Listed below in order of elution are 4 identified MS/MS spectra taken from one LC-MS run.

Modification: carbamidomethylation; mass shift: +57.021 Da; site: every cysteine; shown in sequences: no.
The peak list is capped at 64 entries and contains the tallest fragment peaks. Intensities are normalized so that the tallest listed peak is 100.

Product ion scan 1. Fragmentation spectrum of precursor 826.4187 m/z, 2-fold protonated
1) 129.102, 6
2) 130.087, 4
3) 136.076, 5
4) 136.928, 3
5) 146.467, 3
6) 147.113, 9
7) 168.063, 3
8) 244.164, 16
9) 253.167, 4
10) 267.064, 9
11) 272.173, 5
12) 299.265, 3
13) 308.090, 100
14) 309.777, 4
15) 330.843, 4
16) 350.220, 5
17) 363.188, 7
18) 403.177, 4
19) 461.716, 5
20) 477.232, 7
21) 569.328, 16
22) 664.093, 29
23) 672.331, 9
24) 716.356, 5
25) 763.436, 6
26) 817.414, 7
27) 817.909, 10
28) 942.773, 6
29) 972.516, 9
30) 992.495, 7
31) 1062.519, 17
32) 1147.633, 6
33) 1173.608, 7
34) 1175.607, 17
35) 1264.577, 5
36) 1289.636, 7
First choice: LRTEGDGVYALNSEK
Chance of being right: 0.90
Precursor error: +0.9 ppm; Explained intensity: 29%; Backbone bonds with an ion: 5 of 14; From protein: Haptoglobin (HP, P19007)
Fragment assignments:
1) 129.102, 6 y1-H2O
2) 130.087, 4 y1-NH3
3) 136.076, 5 immonium Y
4) 136.928, 3 ?
5) 146.467, 3 ?
6) 147.113, 9 y1
7) 168.063, 3 ?
8) 244.164, 16 ?
9) 253.167, 4 b2-NH3
10) 267.064, 9 ?
11) 272.173, 5 ?
12) 299.265, 3 ?
13) 308.090, 100 ?
14) 309.777, 4 ?
15) 330.843, 4 ?
16) 350.220, 5 ?
17) 363.188, 7 y3
18) 403.177, 4 ?
19) 461.716, 5 ?
20) 477.232, 7 y4
21) 569.328, 16 ?
22) 664.093, 29 ?
23) 672.331, 9 b6
24) 716.356, 5 ?
25) 763.436, 6 ?
26) 817.414, 7 precursor-H2O++
27) 817.909, 10 precursor-NH3++
28) 942.773, 6 ?
29) 972.516, 9 ?
30) 992.495, 7 ?
31) 1062.519, 17 b10
32) 1147.633, 6 ?
33) 1173.608, 7 ?
34) 1175.607, 17 b11
35) 1264.577, 5 y12-NH3
36) 1289.636, 7 ?

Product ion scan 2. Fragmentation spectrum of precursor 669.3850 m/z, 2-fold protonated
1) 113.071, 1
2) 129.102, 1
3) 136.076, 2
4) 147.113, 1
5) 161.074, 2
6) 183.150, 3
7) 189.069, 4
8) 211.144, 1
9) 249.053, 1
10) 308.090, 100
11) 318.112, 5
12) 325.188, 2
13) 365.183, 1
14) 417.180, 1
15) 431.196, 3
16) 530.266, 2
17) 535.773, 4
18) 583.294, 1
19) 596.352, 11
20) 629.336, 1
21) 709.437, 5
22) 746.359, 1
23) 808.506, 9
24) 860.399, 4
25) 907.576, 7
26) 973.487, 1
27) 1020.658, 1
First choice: GMEIVVIPAGVPR
Chance of being right: 0.99
Precursor error: +1.3 ppm; Explained intensity: 30%; Backbone bonds with an ion: 6 of 12; From protein: Malate dehydrogenase, mitochondrial (8028863, B7PH44)
Fragment assignments:
1) 113.071, 1 ?
2) 129.102, 1 ?
3) 136.076, 2 ?
4) 147.113, 1 ?
5) 161.074, 2 a2
6) 183.150, 3 ?
7) 189.069, 4 b2
8) 211.144, 1 ?
9) 249.053, 1 ?
10) 308.090, 100 ?
11) 318.112, 5 b3
12) 325.188, 2 internal-PAGV
13) 365.183, 1 ?
14) 417.180, 1 ?
15) 431.196, 3 b4
16) 530.266, 2 b5
17) 535.773, 4 ?
18) 583.294, 1 ?
19) 596.352, 11 y6
20) 629.336, 1 b6
21) 709.437, 5 y7
22) 746.359, 1 ?
23) 808.506, 9 y8
24) 860.399, 4 ?
25) 907.576, 7 y9
26) 973.487, 1 ?
27) 1020.658, 1 y10

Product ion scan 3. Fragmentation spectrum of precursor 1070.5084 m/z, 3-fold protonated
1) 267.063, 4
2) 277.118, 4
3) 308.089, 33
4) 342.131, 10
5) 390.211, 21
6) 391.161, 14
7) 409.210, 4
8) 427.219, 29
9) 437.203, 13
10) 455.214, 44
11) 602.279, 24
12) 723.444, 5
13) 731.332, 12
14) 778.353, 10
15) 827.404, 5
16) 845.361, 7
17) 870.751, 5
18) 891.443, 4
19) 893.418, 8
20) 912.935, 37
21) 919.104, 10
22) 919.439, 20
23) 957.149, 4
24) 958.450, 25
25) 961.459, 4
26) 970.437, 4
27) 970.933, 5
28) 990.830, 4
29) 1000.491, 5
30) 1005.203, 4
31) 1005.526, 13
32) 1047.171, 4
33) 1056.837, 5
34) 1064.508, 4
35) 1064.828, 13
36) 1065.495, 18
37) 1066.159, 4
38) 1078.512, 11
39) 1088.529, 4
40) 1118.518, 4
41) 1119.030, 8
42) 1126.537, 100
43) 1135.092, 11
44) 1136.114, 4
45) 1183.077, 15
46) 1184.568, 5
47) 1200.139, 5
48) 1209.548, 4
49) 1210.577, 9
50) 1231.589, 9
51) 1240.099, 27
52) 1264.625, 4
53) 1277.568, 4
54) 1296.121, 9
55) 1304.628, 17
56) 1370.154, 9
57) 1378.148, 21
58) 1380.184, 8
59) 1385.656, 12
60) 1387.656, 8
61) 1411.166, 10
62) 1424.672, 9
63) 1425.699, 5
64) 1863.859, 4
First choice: (-17.03)-QETIFENLPSKDERDQYELLCLDNTR
Chance of being right: 0.90
Precursor error: +1.6 ppm; Explained intensity: 67%; Backbone bonds with an ion: 12 of 25
Fragment assignments:
1) 267.063, 4 ?
2) 277.118, 4 internal-FE
3) 308.089, 33 ?
4) 342.131, 10 b3
5) 390.211, 21 y3
6) 391.161, 14 internal-FEN
7) 409.210, 4 ?
8) 427.219, 29 a4
9) 437.203, 13 b4-H2O
10) 455.214, 44 b4
11) 602.279, 24 b5
12) 723.444, 5 ?
13) 731.332, 12 b6
14) 778.353, 10 y6
15) 827.404, 5 b14-NH3++
16) 845.361, 7 b7
17) 870.751, 5 ?
18) 891.443, 4 y7
19) 893.418, 8 b15++
20) 912.935, 37 y14++
21) 919.104, 10 ?
22) 919.439, 20 ?
23) 957.149, 4 ?
24) 958.450, 25 b8
25) 961.459, 4 ?
26) 970.437, 4 y15++
27) 970.933, 5 y15++ M+1
28) 990.830, 4 ?
29) 1000.491, 5 ?
30) 1005.203, 4 ?
31) 1005.526, 13 ?
32) 1047.171, 4 ?
33) 1056.837, 5 ?
34) 1064.508, 4 precursor-H2O+++
35) 1064.828, 13 precursor-NH3+++
36) 1065.495, 18 ?
37) 1066.159, 4 ?
38) 1078.512, 11 ?
39) 1088.529, 4 ?
40) 1118.518, 4 ?
41) 1119.030, 8 ?
42) 1126.537, 100 y18++
43) 1135.092, 11 ?
44) 1136.114, 4 ?
45) 1183.077, 15 y19++
46) 1184.568, 5 ?
47) 1200.139, 5 ?
48) 1209.548, 4 ?
49) 1210.577, 9 ?
50) 1231.589, 9 y20-NH3++
51) 1240.099, 27 y20++
52) 1264.625, 4 ?
53) 1277.568, 4 ?
54) 1296.121, 9 y21-NH3++
55) 1304.628, 17 y21++
56) 1370.154, 9 ?
57) 1378.148, 21 y22++
58) 1380.184, 8 ?
59) 1385.656, 12 b12
60) 1387.656, 8 ?
61) 1411.166, 10 ?
62) 1424.672, 9 y11
63) 1425.699, 5 y23-H2O++
64) 1863.859, 4 ?

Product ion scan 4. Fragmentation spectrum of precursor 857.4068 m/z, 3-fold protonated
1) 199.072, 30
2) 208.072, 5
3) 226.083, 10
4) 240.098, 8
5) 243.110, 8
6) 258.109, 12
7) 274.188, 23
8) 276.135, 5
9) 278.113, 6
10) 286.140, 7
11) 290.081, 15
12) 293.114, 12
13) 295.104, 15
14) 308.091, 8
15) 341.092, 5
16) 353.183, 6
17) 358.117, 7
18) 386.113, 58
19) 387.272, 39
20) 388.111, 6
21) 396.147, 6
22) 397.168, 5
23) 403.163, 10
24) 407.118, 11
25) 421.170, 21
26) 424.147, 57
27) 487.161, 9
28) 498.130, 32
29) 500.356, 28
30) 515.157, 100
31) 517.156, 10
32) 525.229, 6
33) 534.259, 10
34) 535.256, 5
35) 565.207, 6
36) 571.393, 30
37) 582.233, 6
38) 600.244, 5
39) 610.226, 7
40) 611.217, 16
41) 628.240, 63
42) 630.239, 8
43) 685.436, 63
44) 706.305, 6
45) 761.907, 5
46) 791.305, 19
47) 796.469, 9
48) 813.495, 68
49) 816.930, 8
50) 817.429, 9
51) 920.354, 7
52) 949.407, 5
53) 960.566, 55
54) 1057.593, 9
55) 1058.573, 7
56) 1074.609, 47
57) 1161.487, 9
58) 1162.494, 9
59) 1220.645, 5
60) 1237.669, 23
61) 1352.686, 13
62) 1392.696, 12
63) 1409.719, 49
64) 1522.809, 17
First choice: (-17.03)-QNCELYEQLGDYNFQNALLVR
Chance of being right: 0.99
Precursor error: +3.0 ppm; Explained intensity: 81%; Backbone bonds with an ion: 17 of 20; From protein: Albumin (ALB, P49065)
Fragment assignments:
1) 199.072, 30 ?
2) 208.072, 5 b2-H2O
3) 226.083, 10 b2
4) 240.098, 8 internal-EQ-H2O
5) 243.110, 8 internal-QN
6) 258.109, 12 internal-EQ
7) 274.188, 23 y2
8) 276.135, 5 internal-FQ
9) 278.113, 6 internal-YN
10) 286.140, 7 internal-LGD
11) 290.081, 15 internal-CE
12) 293.114, 12 internal-YE
13) 295.104, 15 ?
14) 308.091, 8 ?
15) 341.092, 5 ?
16) 353.183, 6 ?
17) 358.117, 7 a3
18) 386.113, 58 b3
19) 387.272, 39 y3
20) 388.111, 6 ?
21) 396.147, 6 ?
22) 397.168, 5 ?
23) 403.163, 10 internal-CEL
24) 407.118, 11 ?
25) 421.170, 21 internal-YEQ
26) 424.147, 57 ?
27) 487.161, 9 a4
28) 498.130, 32 b4-NH3
29) 500.356, 28 y4
30) 515.157, 100 b4
31) 517.156, 10 ?
32) 525.229, 6 ?
33) 534.259, 10 internal-LYEQ
34) 535.256, 5 ?
35) 565.207, 6 ?
36) 571.393, 30 y5
37) 582.233, 6 ?
38) 600.244, 5 a5
39) 610.226, 7 b5-H2O
40) 611.217, 16 b5-NH3
41) 628.240, 63 b5
42) 630.239, 8 ?
43) 685.436, 63 y6
44) 706.305, 6 ?
45) 761.907, 5 y13++
46) 791.305, 19 b6
47) 796.469, 9 y7-NH3
48) 813.495, 68 y7
49) 816.930, 8 y14-H2O++
50) 817.429, 9 y14-NH3++
51) 920.354, 7 b7
52) 949.407, 5 ?
53) 960.566, 55 y8
54) 1057.593, 9 ?
55) 1058.573, 7 ?
56) 1074.609, 47 y9
57) 1161.487, 9 b9
58) 1162.494, 9 b9 M+1
59) 1220.645, 5 y10-NH3
60) 1237.669, 23 y10
61) 1352.686, 13 ?
62) 1392.696, 12 y12-NH3
63) 1409.719, 49 y12
64) 1522.809, 17 y13

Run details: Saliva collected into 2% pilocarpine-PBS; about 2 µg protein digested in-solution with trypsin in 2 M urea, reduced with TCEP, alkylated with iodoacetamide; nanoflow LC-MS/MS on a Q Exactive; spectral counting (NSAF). Sample details: organism: Ixodes scapularis; material: saliva. enzyme=trypsin. Which instrument? Q Exactive.